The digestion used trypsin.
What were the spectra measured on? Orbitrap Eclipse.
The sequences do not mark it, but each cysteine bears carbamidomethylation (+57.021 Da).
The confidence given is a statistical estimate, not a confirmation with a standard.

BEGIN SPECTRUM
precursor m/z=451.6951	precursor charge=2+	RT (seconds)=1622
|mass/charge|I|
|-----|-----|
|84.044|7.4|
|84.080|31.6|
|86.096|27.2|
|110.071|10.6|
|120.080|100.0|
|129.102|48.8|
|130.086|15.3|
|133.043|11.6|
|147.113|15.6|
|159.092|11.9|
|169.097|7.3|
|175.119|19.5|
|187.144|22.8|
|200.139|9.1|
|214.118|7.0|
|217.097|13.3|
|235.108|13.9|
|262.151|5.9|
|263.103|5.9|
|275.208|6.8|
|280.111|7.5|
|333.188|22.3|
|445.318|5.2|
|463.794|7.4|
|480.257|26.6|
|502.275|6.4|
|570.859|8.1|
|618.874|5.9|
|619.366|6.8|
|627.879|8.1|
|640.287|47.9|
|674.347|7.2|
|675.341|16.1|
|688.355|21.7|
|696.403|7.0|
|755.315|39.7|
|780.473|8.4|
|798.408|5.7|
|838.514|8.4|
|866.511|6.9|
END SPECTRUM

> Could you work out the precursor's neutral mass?
A neutral mass of 901.376 Da follows from (m/z − 1.00728) × 2.

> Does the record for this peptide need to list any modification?
No.

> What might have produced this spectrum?
FDCFASR - confident, 99%

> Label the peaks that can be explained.
y1 (175.119); y2 (262.151); y3 (333.188); y4 (480.257); y5 (640.287); y6 (755.315); b2 (263.103); a2 (235.108); imm. F (120.080); imm. C(cam) (133.043)

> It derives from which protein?
Thioredoxin domain-containing protein (TGME49_258826, S8F409), residues 217 to 223.